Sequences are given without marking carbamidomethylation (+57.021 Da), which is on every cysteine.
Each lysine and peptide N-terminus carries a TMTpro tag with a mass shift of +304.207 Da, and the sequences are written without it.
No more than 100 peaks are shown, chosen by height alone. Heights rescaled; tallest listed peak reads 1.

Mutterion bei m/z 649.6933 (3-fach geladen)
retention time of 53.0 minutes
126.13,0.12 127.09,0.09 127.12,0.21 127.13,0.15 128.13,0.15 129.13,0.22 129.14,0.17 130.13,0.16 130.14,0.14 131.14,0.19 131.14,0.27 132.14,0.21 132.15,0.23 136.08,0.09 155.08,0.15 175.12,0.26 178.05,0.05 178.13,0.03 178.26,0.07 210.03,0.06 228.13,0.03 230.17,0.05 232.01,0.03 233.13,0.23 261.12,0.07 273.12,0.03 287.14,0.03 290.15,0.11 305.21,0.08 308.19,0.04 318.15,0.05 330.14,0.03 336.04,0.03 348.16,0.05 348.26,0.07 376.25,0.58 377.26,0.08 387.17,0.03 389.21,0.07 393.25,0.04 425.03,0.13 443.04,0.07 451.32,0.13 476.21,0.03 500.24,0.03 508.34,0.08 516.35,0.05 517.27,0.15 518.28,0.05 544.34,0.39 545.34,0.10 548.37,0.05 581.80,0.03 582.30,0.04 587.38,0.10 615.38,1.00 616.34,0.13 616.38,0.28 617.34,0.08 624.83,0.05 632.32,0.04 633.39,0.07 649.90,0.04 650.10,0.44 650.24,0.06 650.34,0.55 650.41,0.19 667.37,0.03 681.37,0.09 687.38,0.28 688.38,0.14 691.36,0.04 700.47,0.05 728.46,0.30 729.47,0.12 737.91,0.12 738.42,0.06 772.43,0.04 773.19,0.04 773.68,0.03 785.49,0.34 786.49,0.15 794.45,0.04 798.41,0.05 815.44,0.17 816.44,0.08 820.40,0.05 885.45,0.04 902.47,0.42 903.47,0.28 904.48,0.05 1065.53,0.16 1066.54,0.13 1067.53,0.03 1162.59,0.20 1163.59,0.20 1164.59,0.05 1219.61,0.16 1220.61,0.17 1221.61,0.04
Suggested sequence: APAAIGPYSQAVQVDR
Chance of being right: 99%
Mods: only the fixed ones; Calculated monoisotopic mass: 1946.0546 Da; Precursor mass error: +1.8 ppm; Intensity explained: 78%; Bond coverage: 14 of 15; Source protein: 2-iminobutanoate/2-iminopropanoate deaminase (Rida, P52760); Protein's organism: Mus musculus; Order taken from the database: P2-A3
Fragment annotation: 175.12: y_1; 290.15: y_2; 389.21: y_3; 517.27: y_4; 616.34: y_5; 687.38: y_6; 815.44: y_7; 902.47: y_8; 1065.53: y_9; 1162.59: y_10; 581.80: y_10++; 1219.61: y_11; 376.25: b_1; 544.34: b_3; 615.38: b_4; 728.46: b_5; 785.49: b_6; 273.12: y_2-NH3; 500.24: y_4-NH3; 798.41: y_7-NH3; 885.45: y_8-NH3; 348.26: a_1; 516.35: a_3; 587.38: a_4; 700.47: a_5; 127.09: internal GP-CO; 155.08: internal GP; 228.13: internal VQ; 233.13: internal PY-CO; 261.12: internal PY; 287.14: internal SQA; 318.15: internal GPY; 330.14: internal PYS-H2O; 348.16: internal PYS; 476.21: internal PYSQ; 136.08: imm. Y; 305.21: tag ion; 126.13: reporter ion; 127.12: reporter ion; 127.13: reporter ion; 128.13: reporter ion; 129.13: reporter ion; 129.14: reporter ion; 130.13: reporter ion; 130.14: reporter ion; 131.14: reporter ion; 131.14: reporter ion; 132.14: reporter ion; 132.15: reporter ion; 377.26: b_1 isotope; 518.28: y_4 isotope; 545.34: b_3 isotope; 582.30: y_10++ isotope; 616.38: b_4 isotope; 617.34: y_5 isotope; 688.38: y_6 isotope; 729.47: b_5 isotope; 786.49: b_6 isotope; 816.44: y_7 isotope; 903.47: y_8 isotope; 904.48: y_8 2nd isotope; 1066.54: y_9 isotope; 1067.53: y_9 2nd isotope; 1163.59: y_10 isotope; 1164.59: y_10 2nd isotope; 1220.61: y_11 isotope; 1221.61: y_11 2nd isotope

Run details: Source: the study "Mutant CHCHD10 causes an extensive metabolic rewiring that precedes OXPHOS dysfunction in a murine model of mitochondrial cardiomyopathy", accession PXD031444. Taxonomy: Mus musculus. Recorded for this sample: material: heart. The protease used was trypsin. The mass spectrometer used was Orbitrap Fusion Lumos, with HCD as the fragmentation method.